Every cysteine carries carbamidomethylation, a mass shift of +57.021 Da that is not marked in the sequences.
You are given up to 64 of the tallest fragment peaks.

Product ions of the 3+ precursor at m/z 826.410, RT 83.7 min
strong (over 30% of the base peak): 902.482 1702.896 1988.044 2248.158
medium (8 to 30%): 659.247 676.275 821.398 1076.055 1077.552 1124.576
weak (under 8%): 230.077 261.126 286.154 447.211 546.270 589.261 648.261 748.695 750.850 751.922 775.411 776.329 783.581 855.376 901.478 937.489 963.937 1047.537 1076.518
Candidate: DNPYWVPPIIADELESFDKTK
Probability correct: 0.90
Theoretical neutral mass: 2476.2162 Da
Share of listed intensity explained: 72%
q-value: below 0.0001
Measured neutral mass: 2476.208 Da
Order not fixed by the main ion series: D1-N2, P7-K21
Fragment matches:
- y19, 2248.158
- y15, 1702.896
- y17, 1988.044
- b5, 676.275
- b5-NH3, 659.247
- y18 2+, 1076.055
- y19 2+, 1124.576
- internal-WV, 286.154
- internal-PY, 261.126
- internal-PYWV, 546.270
- b2, 230.077
- y16 2+, 901.478
- b7-NH3, 855.376

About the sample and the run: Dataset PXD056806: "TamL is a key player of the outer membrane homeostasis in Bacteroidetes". The origin of the sample is Flavobacterium johnsoniae. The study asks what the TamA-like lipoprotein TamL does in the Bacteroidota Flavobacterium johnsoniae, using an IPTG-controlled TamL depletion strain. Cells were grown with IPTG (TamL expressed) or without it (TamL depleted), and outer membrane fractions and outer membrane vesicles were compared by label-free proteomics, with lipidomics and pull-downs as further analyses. Conditions of this sample: medium: CYE medium. The peptides come from proteins digested with trypsin. Instrument of acquisition: timsTOF Pro.